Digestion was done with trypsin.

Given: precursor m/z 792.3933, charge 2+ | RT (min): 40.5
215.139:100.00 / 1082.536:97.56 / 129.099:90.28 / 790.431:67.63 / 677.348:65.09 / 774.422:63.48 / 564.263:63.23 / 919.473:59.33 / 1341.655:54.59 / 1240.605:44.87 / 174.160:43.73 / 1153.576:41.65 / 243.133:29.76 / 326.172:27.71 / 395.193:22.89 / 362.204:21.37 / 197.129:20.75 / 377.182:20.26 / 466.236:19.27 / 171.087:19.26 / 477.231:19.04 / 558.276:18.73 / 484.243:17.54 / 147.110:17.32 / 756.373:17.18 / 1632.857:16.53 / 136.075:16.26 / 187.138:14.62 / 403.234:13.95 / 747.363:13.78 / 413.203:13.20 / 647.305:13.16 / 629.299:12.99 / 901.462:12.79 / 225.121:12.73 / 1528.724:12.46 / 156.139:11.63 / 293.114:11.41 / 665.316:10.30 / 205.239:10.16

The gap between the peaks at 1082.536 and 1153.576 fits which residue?
The match is alanine (A): gap 71.040, residue mass 71.037.

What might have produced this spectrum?
EITSAYEILSDSQK - confident

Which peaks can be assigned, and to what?
- 215.139: a2
- 1082.536: y9
- 790.431: y7
- 677.348: y6
- 564.263: y5
- 919.473: y8
- 1341.655: y12
- 1240.605: y11
- 1153.576: y10
- 243.133: b2
- 326.172: b3-18
- 362.204: y3
- 477.231: y4
- 484.243: b5-18
- 136.075: Imm-Y
- 413.203: b4-18
- 647.305: b6-18
- 901.462: y8-18
- 225.121: b2-18
- 293.114: YE internal
- 665.316: b6

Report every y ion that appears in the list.
y3, y4, y5, y6, y7, y8, y9, y10, y11 and y12.